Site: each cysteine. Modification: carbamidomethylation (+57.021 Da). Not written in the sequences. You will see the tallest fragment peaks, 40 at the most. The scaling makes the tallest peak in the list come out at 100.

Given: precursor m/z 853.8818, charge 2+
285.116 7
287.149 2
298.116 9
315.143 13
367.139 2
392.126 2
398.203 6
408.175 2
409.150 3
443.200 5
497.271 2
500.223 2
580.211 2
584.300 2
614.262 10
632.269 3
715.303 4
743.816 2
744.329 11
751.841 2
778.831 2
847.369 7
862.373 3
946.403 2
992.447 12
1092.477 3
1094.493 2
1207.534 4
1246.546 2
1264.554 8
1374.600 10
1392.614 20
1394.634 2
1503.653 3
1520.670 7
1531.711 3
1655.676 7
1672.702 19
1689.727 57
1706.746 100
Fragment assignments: 285.116 -> y2 +HE; 398.203 -> y3 +L; 497.271 -> y4 +V; 584.300 -> y5 +S; 744.329 -> y6 +C; 992.447 -> y8 +FT; 1207.534 -> y10 +NT; 1264.554 -> y11 +G; 1392.614 -> y12 +Q; 1520.670 -> y13 +Q; 315.143 -> b2 +WQ; 443.200 -> b3 +Q; 500.223 -> b4 +G; 614.262 -> b5 +N; 715.303 -> b6 +T; 862.373 -> b7 +F; 1246.546 -> y11-H2O; 1374.600 -> y12-H2O; 1503.653 -> y13-NH3; 751.841 -> y13-H2O(2+); 298.116 -> b2-NH3; 946.403 -> b8-NH3; 287.149 -> a2; 1706.746 -> precursor; 409.150 -> int FTC
Peptide call: WQQGNTFTCSVLHE
Confidence: 0.99
PTMs: only the fixed ones
Theoretical neutral mass: 1705.7519 Da
Backbone bonds with an ion: 12 of 13
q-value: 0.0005
Observed mass: 1705.749 Da
Specificity: one end was not made by the enzyme
Order not fixed by the main ion series: H13-E14

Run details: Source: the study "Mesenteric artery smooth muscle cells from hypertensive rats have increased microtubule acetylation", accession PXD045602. The sample was obtained from Rattus norvegicus. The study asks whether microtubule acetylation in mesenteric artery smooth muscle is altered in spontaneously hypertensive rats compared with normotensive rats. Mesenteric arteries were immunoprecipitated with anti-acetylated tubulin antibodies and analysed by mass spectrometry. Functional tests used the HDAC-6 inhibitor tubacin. Experimental condition: material: mesenteric artery; extract: anti-acetylated tubulin immunoprecipitation, trypsin and Glu-C digest. The protein sample was treated with trypsin for digestion. The instrument used was timsTOF Pro. Where isotope peaks gave a fragment's charge, it was converted to its singly charged m/z.